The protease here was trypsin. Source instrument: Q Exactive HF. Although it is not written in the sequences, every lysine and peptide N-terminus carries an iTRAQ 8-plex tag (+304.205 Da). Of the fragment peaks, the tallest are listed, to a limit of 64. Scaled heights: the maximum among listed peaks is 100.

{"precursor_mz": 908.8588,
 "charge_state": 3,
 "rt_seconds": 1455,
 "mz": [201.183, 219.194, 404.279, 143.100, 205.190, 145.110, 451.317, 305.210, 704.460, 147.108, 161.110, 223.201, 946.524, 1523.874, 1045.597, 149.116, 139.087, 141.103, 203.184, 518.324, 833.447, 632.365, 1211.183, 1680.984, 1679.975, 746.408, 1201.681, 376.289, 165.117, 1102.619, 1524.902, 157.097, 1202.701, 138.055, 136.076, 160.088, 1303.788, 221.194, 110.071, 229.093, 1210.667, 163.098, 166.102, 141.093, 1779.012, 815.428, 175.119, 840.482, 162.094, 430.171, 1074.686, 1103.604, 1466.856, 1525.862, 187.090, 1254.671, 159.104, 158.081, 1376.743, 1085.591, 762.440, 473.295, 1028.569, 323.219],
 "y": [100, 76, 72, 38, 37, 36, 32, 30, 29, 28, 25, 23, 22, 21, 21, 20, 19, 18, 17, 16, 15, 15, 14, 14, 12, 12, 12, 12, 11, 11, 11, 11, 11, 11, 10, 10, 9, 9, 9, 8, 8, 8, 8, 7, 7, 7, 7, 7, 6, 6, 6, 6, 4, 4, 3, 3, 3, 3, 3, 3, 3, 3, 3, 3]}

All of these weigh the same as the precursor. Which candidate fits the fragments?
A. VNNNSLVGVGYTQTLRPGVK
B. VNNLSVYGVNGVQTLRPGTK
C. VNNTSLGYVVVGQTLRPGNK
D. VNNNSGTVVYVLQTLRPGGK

(A)
Matched b and y ions per candidate: 19 for A, 5 for B, 4 for C and 6 for D.

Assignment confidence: very high
Interpreted peaks: 404.279 b1; 451.317 y1; 305.210 tag ion; 704.460 y4; 946.524 b6; 1523.874 y11; 1045.597 b7; 518.324 b2; 833.447 b5; 632.365 b3; 1680.984 y13 iso1; 1679.975 y13; 746.408 b4; 1201.681 b9; 376.289 a1; 1102.619 b8; 136.076 imm Y; 1303.788 y9; 1779.012 y14; 815.428 b5-H2O; 840.482 y13²⁺; 1074.686 y7; 1466.856 y10; 1085.591 b8-NH3; 762.440 y11²⁺; 1028.569 b7-NH3